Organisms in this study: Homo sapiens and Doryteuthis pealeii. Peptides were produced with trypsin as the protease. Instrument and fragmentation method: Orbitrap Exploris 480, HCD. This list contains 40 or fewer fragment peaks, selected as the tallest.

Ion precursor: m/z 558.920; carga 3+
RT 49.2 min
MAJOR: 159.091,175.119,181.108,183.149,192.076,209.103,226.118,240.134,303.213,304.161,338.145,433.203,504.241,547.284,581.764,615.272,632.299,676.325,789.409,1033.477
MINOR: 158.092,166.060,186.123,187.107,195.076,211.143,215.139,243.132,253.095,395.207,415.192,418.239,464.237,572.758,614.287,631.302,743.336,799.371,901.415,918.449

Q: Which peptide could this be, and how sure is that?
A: NPSDVEDELEEDKR (99%)

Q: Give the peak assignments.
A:
y1-NH3	158.092
y1	175.119
b2-NH3	195.076
y2	303.213
y6^2+	395.207
y3	418.239
y4	547.284
y9-H2O^2+	572.758
y9^2+	581.764
y10^2+	631.302
y5	676.325
y6	789.409
y7	918.449
y8	1033.477
Likely co-fragmented peptide: AHEKEFGKVDDDNKPIWM[Oxidation]QAEER (5+), giving b2 209.103, y2 304.161, b3 338.145, y3 433.203, y4 504.241, y5 632.299, b7 799.371